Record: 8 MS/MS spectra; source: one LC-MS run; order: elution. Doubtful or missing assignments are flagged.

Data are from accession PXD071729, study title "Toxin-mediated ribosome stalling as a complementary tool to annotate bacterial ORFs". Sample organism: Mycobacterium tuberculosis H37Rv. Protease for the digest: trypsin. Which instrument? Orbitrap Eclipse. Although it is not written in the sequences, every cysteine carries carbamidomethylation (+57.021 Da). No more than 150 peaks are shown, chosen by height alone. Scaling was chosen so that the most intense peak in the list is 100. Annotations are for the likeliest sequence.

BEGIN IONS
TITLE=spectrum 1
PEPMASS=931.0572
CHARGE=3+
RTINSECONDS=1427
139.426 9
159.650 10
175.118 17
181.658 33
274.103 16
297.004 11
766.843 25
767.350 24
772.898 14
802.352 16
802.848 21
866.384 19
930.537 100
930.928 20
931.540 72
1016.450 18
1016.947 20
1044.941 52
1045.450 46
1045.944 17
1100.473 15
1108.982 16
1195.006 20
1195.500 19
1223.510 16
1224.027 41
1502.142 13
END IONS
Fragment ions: 175.118 is y1 | 274.103 is b3 | 766.843 is y15^2+ | 767.350 is y15^2+ isotope | 802.352 is y16^2+ | 802.848 is y16^2+ isotope | 866.384 is y17^2+ | 1016.450 is y20^2+ | 1016.947 is y20^2+ isotope | 1044.941 is y21^2+ | 1045.450 is y21^2+ isotope | 1045.944 is y21^2+ 2nd isotope | 1100.473 is y22-NH3^2+ | 1108.982 is y22^2+ | 1195.006 is y24^2+ | 1195.500 is y24^2+ isotope | 1223.510 is y25^2+
Shortlist:
#1 GTDAGGDQGGDQQASGGQQARGDEDGEAR selected as M+1, strong
Chemical formula: C104H164N40O51
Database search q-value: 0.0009
Measured neutral mass: 2790.150 Da (M+1 peak)
Residues the ladder does not order: G1-D3, G6-D7, G10-Q12, S15-A28

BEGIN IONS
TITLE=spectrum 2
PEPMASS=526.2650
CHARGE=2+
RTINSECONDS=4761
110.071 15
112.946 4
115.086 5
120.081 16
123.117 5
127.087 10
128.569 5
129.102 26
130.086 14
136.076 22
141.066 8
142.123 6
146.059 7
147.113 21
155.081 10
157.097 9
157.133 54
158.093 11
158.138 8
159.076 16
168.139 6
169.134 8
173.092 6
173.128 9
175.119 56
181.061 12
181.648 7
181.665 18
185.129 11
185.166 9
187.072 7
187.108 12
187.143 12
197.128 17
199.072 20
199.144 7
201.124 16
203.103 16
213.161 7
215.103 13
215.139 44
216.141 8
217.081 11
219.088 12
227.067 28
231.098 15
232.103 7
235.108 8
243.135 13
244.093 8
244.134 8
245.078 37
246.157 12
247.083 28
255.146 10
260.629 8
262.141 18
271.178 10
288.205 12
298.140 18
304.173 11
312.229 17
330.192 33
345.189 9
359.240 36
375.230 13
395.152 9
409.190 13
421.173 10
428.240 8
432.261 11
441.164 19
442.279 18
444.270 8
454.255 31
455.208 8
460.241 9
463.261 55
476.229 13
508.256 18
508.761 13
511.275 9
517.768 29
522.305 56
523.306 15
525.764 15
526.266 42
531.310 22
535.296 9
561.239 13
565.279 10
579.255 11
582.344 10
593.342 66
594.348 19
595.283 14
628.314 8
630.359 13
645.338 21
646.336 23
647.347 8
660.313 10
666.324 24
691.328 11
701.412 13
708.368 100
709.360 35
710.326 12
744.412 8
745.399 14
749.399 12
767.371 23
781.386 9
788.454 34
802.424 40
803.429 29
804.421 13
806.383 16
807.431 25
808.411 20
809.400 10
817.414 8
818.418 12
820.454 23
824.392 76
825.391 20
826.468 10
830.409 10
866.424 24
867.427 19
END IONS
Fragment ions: 158.093 is y1-NH3 | 175.119 is y1 | 246.157 is y2 | 460.241 is y8-H2O^2+ | 526.266 is precursor^2+ | 565.279 is y4 | 666.324 is y5 | 767.371 is y6 | 824.392 is y7 | 825.391 is y7 isotope
Shortlist:
#1 GGIGTTW[+3.9949]EAR, weak
Measured neutral mass: 1050.515 Da

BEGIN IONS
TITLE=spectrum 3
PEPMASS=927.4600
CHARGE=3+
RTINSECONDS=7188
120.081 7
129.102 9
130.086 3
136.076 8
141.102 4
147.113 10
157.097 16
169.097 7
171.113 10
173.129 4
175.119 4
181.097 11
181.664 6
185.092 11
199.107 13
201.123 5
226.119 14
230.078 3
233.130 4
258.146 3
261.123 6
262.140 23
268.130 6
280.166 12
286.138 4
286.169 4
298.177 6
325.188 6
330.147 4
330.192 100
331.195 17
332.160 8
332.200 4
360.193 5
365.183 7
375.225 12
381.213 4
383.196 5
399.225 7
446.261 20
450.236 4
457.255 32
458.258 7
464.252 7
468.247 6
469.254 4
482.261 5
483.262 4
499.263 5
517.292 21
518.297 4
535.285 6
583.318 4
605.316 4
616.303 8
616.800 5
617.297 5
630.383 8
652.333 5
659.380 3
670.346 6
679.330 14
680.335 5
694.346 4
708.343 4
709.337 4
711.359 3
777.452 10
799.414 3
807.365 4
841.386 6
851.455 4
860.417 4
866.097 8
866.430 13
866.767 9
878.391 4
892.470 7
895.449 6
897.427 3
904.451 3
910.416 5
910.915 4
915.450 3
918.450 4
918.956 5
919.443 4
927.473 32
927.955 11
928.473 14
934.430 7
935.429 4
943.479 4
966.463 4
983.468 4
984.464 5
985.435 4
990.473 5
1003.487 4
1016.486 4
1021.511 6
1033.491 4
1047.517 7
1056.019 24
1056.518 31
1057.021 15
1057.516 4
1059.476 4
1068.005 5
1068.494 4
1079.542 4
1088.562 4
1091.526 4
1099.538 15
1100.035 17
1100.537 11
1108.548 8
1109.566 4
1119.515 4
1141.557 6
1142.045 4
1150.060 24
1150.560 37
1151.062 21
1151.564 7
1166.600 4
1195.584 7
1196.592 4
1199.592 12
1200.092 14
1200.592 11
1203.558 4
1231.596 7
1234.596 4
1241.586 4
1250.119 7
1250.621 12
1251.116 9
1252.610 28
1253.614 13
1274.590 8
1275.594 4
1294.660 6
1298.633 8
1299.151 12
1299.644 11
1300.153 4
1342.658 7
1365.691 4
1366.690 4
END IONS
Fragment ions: 120.081 is F immonium | 129.102 is y1-H2O | 130.086 is y1-NH3 | 147.113 is y1 | 157.097 is a2 | 185.092 is b2 | 258.146 is internal IGS | 262.140 is y2 | 268.130 is internal SPT-H2O | 280.166 is internal PTV-H2O | 286.138 is internal SPT | 298.177 is internal PTV | 325.188 is internal PQV | 332.200 is internal FLA | 365.183 is b4-H2O | 375.225 is y3 | 383.196 is b4 | 399.225 is internal PTVT | 446.261 is y4 | 464.252 is b5-H2O | 482.261 is b5 | 517.292 is y5 | 518.297 is y5 isotope | 583.318 is b6 | 630.383 is y6 | 652.333 is b7-H2O | 670.346 is b7 | 777.452 is y7 | 866.097 is y25^3+ | 866.430 is y25^3+ isotope | 866.767 is y25^3+ 2nd isotope | 892.470 is y8 | 895.449 is b9 | 1021.511 is y9 | 1047.517 is y20-NH3^2+ | 1056.019 is y20^2+ | 1056.518 is y20^2+ isotope | 1057.021 is y20^2+ 2nd isotope | 1057.516 is y20^2+ 3rd isotope | 1091.526 is y10-NH3 | 1099.538 is y21^2+ | 1100.035 is y21^2+ isotope | 1100.537 is y21^2+ 2nd isotope | 1108.548 is y10 | 1141.557 is y22-NH3^2+ | 1150.060 is y22^2+ | 1150.560 is y22^2+ isotope | 1151.062 is y22^2+ 2nd isotope | 1151.564 is y22^2+ 3rd isotope | 1195.584 is y11 | 1196.592 is y11 isotope | 1199.592 is y23^2+ | 1200.092 is y23^2+ isotope | 1200.592 is y23^2+ 2nd isotope | 1234.596 is y12-H2O | 1241.586 is y24-NH3^2+ | 1250.119 is y24^2+ | 1250.621 is y24^2+ isotope | 1251.116 is y24^2+ 2nd isotope | 1252.610 is y12 | 1253.614 is y12 isotope | 1298.633 is y25^2+ | 1365.691 is y13 | 1366.690 is y13 isotope
Shortlist:
#1 PSPTVTSPQVAVNDIGSSEDFLAAIDK and a sodium ion in place of a proton (+21.982 Da), position not fixed by the fragments, strong
Measured neutral mass: 2779.358 Da

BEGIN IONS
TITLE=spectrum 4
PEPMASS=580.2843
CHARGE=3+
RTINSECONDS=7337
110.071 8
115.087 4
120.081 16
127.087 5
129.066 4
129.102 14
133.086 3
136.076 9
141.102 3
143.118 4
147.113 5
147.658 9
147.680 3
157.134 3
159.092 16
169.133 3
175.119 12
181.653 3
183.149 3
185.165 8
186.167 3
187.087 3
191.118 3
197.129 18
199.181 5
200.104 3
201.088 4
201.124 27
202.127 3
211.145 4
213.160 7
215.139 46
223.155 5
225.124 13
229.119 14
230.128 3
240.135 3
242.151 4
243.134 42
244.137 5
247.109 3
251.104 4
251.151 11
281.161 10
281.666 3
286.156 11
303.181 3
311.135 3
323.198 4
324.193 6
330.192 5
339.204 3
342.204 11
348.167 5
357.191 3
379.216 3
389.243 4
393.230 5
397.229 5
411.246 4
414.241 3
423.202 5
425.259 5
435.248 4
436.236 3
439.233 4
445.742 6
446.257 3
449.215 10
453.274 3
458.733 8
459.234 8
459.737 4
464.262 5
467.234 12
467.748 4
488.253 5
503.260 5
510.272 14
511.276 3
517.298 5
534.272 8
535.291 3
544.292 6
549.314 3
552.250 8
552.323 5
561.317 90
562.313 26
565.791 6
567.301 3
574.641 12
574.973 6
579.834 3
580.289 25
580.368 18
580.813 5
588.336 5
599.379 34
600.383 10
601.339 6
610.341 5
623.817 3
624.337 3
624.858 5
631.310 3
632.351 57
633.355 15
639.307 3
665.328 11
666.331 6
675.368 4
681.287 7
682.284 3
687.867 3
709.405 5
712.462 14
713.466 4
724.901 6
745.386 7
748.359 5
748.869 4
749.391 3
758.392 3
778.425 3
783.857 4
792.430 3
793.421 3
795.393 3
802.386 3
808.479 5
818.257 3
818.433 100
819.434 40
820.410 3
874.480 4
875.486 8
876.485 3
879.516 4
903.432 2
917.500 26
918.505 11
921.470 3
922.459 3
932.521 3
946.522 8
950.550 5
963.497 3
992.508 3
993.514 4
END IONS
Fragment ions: 110.071 is H immonium | 120.081 is F immonium | 129.102 is y1-H2O | 136.076 is Y immonium | 147.113 is y1 | 215.139 is a2 | 225.124 is b2-H2O | 243.134 is b2 | 244.137 is b2 isotope | 286.156 is y6-NH3^2+ | 389.243 is y3 | 446.257 is y4 | 517.298 is y5 | 588.336 is y6 | 792.430 is y8 | 795.393 is y15-H2O^2+ | 921.470 is y9 | 992.508 is y10 | 993.514 is y10 isotope
Shortlist:
#1 ELAYMHAEGFAAGELK selected as M+2, weak
Measured neutral mass: 1737.831 Da (M+2 peak)

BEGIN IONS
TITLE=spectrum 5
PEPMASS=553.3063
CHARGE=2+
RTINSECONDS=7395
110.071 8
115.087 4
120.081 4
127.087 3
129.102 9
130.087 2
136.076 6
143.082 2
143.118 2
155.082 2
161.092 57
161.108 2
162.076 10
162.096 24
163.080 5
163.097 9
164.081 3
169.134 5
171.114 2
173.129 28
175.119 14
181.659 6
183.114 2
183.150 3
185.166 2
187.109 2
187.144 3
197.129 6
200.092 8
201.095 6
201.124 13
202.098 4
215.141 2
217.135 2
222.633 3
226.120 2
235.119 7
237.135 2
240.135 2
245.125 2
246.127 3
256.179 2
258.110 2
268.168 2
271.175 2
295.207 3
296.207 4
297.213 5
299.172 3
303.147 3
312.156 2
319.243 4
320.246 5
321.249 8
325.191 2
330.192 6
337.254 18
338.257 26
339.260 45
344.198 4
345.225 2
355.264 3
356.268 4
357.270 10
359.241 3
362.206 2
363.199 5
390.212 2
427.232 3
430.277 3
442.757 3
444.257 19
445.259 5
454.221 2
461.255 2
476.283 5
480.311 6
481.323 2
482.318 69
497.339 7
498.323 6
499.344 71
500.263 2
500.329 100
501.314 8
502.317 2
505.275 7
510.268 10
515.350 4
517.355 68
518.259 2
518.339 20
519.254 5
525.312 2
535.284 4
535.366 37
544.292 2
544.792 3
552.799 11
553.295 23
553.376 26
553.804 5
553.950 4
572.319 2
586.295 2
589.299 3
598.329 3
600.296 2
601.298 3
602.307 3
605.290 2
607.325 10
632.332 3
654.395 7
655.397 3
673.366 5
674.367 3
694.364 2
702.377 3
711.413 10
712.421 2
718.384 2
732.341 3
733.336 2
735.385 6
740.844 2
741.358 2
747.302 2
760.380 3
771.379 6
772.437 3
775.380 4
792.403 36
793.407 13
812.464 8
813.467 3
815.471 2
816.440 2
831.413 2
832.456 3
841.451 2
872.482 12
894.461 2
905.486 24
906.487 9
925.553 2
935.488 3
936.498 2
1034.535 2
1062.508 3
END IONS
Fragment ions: 173.129 is a2 | 175.119 is y1 | 183.114 is b2-H2O | 201.124 is b2 | 245.125 is y2-NH3 | 363.199 is y3 | 476.283 is y4 | 544.792 is precursor-NH3^2+ | 607.325 is y5 | 735.385 is y6 | 775.380 is y7-NH3 | 792.403 is y7 | 793.407 is y7 isotope | 905.486 is y8 | 906.487 is y8 isotope
Shortlist:
#1 SLLGQMLTSR, strong
Chemical formula: C46H84N14O15S
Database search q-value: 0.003
Measured neutral mass: 1104.598 Da
Residues the ladder does not order: S1-L2, T8-S9

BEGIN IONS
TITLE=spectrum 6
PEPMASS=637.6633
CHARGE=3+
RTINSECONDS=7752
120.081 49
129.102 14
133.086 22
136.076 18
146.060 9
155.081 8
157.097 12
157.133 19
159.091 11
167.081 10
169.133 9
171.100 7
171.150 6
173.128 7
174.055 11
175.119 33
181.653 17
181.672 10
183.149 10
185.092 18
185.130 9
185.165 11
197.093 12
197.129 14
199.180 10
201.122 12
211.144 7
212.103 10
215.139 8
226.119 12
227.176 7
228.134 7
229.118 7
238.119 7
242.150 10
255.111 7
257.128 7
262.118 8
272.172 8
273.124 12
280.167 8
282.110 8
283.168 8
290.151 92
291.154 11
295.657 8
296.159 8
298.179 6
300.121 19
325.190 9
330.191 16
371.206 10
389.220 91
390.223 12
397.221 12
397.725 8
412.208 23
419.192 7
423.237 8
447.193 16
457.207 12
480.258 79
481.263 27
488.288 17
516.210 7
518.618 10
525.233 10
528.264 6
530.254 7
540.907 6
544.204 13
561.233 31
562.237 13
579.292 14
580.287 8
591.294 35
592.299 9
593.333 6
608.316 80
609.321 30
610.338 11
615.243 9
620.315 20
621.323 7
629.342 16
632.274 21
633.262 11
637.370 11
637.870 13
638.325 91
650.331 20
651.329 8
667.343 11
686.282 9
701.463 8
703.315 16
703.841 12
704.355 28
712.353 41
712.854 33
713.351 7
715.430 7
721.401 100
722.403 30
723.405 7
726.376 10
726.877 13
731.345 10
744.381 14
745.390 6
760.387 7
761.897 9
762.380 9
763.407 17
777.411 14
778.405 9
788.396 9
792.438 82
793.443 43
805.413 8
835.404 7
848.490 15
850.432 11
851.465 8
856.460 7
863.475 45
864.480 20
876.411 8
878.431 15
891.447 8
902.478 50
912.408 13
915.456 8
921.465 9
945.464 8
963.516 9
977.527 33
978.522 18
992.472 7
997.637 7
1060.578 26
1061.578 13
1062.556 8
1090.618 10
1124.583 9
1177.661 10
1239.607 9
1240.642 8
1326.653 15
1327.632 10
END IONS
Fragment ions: 120.081 is F immonium | 157.097 is internal PS-CO | 157.133 is internal AL-CO | 159.091 is W immonium | 167.081 is internal PS-H2O | 169.133 is internal VP-CO | 175.119 is y1 | 185.092 is internal PS | 185.130 is internal AL | 197.129 is internal VP | 242.150 is internal LQ | 262.118 is internal FN | 282.110 is internal PSD-H2O | 290.151 is b2 | 291.154 is b2 isotope | 295.657 is y5-H2O^2+ | 300.121 is internal PSD | 371.206 is b3-H2O | 389.220 is b3 | 390.223 is b3 isotope | 423.237 is y3 | 480.258 is y4 | 481.263 is y4 isotope | 488.288 is b4 | 561.233 is internal PSDFN | 562.237 is internal PSDFN isotope | 591.294 is y5-NH3 | 592.299 is y5-NH3 isotope | 608.316 is y5 | 609.321 is y5 isotope | 620.315 is y11^2+ | 703.841 is y13-NH3^2+ | 712.353 is y13^2+ | 712.854 is y13^2+ isotope | 713.351 is y13^2+ 2nd isotope | 721.401 is y6 | 722.403 is y6 isotope | 723.405 is y6 2nd isotope | 792.438 is y7 | 793.443 is y7 isotope | 863.475 is y8 | 864.480 is y8 isotope | 977.527 is y9 | 1124.583 is y10 | 1239.607 is y11 | 1326.653 is y12
Shortlist:
#1 VW[+3.9949]VVPSDFNAALQGFTR, strong
Chemical formula: C88H131N23O25
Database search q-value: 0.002
Measured neutral mass: 1909.968 Da
Residues the ladder does not order: V1-W2, F15-T16

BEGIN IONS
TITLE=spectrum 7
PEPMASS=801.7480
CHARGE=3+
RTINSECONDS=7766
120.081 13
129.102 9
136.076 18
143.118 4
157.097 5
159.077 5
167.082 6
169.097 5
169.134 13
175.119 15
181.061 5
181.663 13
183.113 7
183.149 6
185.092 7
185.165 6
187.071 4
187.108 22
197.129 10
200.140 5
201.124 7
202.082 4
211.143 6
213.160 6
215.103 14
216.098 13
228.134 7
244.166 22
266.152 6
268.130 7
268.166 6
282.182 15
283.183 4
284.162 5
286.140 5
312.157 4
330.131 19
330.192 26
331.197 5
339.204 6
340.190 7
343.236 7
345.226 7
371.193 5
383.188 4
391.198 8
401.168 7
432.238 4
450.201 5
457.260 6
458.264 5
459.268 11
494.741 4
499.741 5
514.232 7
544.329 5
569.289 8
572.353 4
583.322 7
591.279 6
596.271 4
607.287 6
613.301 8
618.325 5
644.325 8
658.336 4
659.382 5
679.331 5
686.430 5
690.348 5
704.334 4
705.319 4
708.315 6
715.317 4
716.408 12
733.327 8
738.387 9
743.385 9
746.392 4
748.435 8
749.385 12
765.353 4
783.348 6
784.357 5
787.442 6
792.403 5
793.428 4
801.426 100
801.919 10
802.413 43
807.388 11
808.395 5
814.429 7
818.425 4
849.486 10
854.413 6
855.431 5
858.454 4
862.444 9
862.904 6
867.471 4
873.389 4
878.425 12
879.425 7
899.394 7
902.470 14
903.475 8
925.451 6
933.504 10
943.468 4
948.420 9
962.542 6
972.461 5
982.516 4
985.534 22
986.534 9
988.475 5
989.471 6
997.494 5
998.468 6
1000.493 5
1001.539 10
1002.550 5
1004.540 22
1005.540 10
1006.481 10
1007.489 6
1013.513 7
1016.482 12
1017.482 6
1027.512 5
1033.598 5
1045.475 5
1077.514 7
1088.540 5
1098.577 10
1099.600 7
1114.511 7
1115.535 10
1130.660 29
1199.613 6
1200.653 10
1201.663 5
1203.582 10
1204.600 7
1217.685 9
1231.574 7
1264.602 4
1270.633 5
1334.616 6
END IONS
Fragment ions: 129.102 is a2 | 136.076 is Y immonium | 157.097 is b2 | 244.166 is y2 | 343.236 is y3 | 514.232 is b5 | 596.271 is b6-NH3 | 613.301 is b6 | 749.385 is y6 | 858.454 is y16-H2O^2+ | 867.471 is y16^2+ | 873.389 is b9-NH3 | 933.504 is y8 | 972.461 is b10-NH3 | 989.471 is b10 | 1004.540 is y9 | 1005.540 is y9 isotope | 1088.540 is b11 | 1200.653 is y11 | 1201.663 is y11 isotope | 1203.582 is b12
Shortlist:
#1 GVDNQVGYGVVDPVAALTW[+3.9949]DVPK, strong
Chemical formula: C108H167N27O35
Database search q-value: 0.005
Measured neutral mass: 2402.222 Da
Residues the ladder does not order: G1-V2, D3-Q5, Y8-V10, P13-V14, A16-L17, T18-D20, P22-K23

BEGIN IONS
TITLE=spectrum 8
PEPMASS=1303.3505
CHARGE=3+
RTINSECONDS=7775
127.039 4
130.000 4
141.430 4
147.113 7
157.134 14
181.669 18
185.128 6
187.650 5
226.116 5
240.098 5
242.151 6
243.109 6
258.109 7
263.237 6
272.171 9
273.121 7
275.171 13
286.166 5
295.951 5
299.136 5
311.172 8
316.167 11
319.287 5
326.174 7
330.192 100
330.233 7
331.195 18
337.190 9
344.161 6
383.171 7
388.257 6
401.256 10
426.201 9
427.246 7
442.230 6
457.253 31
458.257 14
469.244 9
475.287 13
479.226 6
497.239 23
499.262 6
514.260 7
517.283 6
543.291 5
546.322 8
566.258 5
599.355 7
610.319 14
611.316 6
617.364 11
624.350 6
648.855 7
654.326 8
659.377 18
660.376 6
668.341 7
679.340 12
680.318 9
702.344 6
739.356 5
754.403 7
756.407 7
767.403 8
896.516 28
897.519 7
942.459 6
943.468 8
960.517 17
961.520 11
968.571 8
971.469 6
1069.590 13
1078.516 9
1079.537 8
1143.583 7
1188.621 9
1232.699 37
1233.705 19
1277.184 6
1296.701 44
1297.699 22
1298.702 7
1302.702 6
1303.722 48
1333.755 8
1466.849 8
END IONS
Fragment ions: 147.113 is y1 | 157.134 is a2 | 185.128 is b2 | 242.151 is internal AGL | 243.109 is internal NAG | 258.109 is internal AAD | 273.121 is internal SNA | 275.171 is y3 | 337.190 is internal PPAA | 344.161 is internal PM[+15.9949]V | 388.257 is y4 | 475.287 is y5 | 497.239 is b6-NH3 | 514.260 is b6 | 543.291 is y12-NH3^2+ | 546.322 is y6 | 599.355 is y7-H2O | 610.319 is b7-NH3 | 617.364 is y7 | 648.855 is y14^2+ | 754.403 is y16-H2O^2+ | 767.403 is b9-H2O | 896.516 is y10-CH4SO | 897.519 is y10-CH4SO isotope | 960.517 is y10 | 961.520 is y10 isotope | 971.469 is b11 | 1232.699 is y14-CH4SO | 1233.705 is y14-CH4SO isotope | 1296.701 is y14 | 1297.699 is y14 isotope | 1298.702 is y14 2nd isotope | 1333.755 is y15-CH4SO
Shortlist:
#1 ALSNAGLSAADIDGVIVTTNTHFLQTPPAAPM[+15.9949]VAASLGAK selected as M+1, strong
Chemical formula: C171H280N46O56S
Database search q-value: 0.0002
Measured neutral mass: 3907.030 Da (M+1 peak)
Residues the ladder does not order: A1-L2, S3-G6, L7-D11, I12-T26, P27-A30, P31-V33, G38-A39